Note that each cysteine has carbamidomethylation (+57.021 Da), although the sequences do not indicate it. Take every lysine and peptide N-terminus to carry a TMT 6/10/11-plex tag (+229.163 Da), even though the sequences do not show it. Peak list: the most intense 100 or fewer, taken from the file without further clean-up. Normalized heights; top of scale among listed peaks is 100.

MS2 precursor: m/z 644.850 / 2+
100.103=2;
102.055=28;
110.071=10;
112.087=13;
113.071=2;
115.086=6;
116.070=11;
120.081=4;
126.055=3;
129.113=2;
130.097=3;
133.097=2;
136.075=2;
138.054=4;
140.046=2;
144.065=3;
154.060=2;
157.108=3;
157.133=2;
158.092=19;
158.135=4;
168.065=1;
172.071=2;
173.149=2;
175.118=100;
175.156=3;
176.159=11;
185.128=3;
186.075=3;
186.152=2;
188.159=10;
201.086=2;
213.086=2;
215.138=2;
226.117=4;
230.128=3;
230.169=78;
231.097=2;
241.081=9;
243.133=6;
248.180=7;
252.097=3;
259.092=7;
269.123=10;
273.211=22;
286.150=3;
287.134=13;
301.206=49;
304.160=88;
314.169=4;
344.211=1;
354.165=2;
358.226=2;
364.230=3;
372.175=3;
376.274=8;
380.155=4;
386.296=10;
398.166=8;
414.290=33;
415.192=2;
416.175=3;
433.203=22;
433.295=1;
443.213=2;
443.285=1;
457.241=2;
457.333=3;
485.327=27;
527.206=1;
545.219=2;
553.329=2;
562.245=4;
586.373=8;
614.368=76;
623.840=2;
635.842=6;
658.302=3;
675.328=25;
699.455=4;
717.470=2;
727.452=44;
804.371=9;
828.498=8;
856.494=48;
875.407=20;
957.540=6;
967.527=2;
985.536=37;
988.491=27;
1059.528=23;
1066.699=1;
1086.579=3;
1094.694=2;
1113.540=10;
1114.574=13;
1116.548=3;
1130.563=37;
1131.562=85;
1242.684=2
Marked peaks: y1+ +R (175.118), y2+ +E (304.160), y3+ +E (433.203), y4+ +E (562.245), y5+ +L (675.328), y6+ +E (804.371), y7+ +A (875.407), y8+ +L (988.491), b1+ +A (301.206), b2+ +L (414.290), b3+ +A (485.327), b4+ +E (614.368), b5+ +L (727.452), b6+ +E (856.494), b7+ +E (985.536), b8+ +E (1114.574), y1-H2O+ (157.108), y1-NH3+ (158.092), y2-H2O+ (286.150), y2-NH3+ (287.134), y3-H2O+ (415.192), y3-NH3+ (416.175), y4-NH3+ (545.219), y5-NH3+ (658.302), b7-H2O+ (967.527), a1+ (273.211), a2+ (386.296), a3+ (457.333), a4+ (586.373), a5+ (699.455), a6+ (828.498), a7+ (957.540), a8+ (1086.579), parent-H2O++ (635.842), int(LA-CO) (157.133), int(LA) (185.128), int(AE) (201.086), int(EL-CO) (215.138), int(EE-CO) (231.097), int(EE-H2O) (241.081), int(EL) (243.133), int(EE) (259.092), int(LAE) (314.169), int(ELE-H2O) (354.165), int(ELE) (372.175), int(AELE) (443.213), imm. E (102.055), imm. R-NH3 (112.087), imm. R (129.113), cleaved tag (230.169)
Call: ALAELEEER
Estimated confidence: high, 99%
PTMs: only the fixed ones
Molecular formula: C52[13C]4H94N13[15N]O20
Calculated monoisotopic mass: 1287.6873 Da
Share of listed intensity explained: 74%
Bonds covered: 8 of 8
Protein: CEP250 coiled coil domain-containing protein (NEMVEDRAFT_v1g165346, A7S1K9)
Organism: Nematostella vectensis
Measured neutral mass: 1287.685 Da

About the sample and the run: The origin of the sample is Nematostella vectensis. The study defines the extracellular matrix proteome (matrisome) of the sea anemone Nematostella vectensis and how it changes across life stages. Decellularized mesoglea from planula larvae (3 dpf), primary polyps (10 dpf) and adults was analysed in biological triplicates by TMT9plex quantitative proteomics with high pH fractionation. Recorded for this sample: material: decellularized mesoglea (extracellular matrix). Digested with trypsin. Measured on Q Exactive.